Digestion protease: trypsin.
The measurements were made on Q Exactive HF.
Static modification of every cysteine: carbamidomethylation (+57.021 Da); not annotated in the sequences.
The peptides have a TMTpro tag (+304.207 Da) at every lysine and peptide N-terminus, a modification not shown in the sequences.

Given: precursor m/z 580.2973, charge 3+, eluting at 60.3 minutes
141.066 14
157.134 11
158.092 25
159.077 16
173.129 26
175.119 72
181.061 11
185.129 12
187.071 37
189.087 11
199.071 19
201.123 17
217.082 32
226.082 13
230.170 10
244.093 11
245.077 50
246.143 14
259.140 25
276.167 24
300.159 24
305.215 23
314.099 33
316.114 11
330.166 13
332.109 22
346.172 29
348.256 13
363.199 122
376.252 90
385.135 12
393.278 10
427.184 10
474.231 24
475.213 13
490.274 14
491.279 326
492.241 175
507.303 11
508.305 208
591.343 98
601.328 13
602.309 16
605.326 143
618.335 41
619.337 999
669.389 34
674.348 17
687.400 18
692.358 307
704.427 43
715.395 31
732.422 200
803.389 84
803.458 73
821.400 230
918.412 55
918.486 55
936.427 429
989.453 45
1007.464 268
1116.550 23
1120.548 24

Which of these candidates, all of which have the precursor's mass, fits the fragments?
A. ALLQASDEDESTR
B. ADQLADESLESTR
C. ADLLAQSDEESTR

Option B.

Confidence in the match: almost certain
Fragment matches: 157.13 -> LA-CO internal, 158.09 -> y1-NH3, 159.08 -> AD-CO internal, 173.13 -> SL-CO internal, 175.12 -> y1, 185.13 -> LA internal, 187.07 -> AD internal, 189.09 -> ST internal, 199.07 -> ES-H2O internal, 201.12 -> SL internal, 217.08 -> ES internal, 244.09 -> DQ internal, 245.08 -> DE internal, 259.14 -> y2-NH3, 276.17 -> y2, 305.22 -> intact tag, 314.10 -> DES-H2O internal, 316.11 -> ADE internal, 330.17 -> ESL internal, 332.11 -> DES internal, 346.17 -> y3-NH3, 348.26 -> a1, 363.20 -> y3, 376.25 -> b1, 474.23 -> y4-H2O, 475.21 -> y4-NH3, 491.28 -> b2, 492.24 -> y4, 591.34 -> a3, 601.33 -> b3-H2O, 602.31 -> b3-NH3, 605.33 -> y5, 619.34 -> b3, 674.35 -> y6-H2O, 692.36 -> y6, 704.43 -> a4, 715.40 -> b4-NH3, 732.42 -> b4, 803.39 -> y7-H2O, 803.46 -> b5, 821.40 -> y7, 918.41 -> y8-H2O, 918.49 -> b6, 936.43 -> y8, 989.45 -> y9-H2O, 1007.46 -> y9, 1116.55 -> b8-H2O, 1120.55 -> y10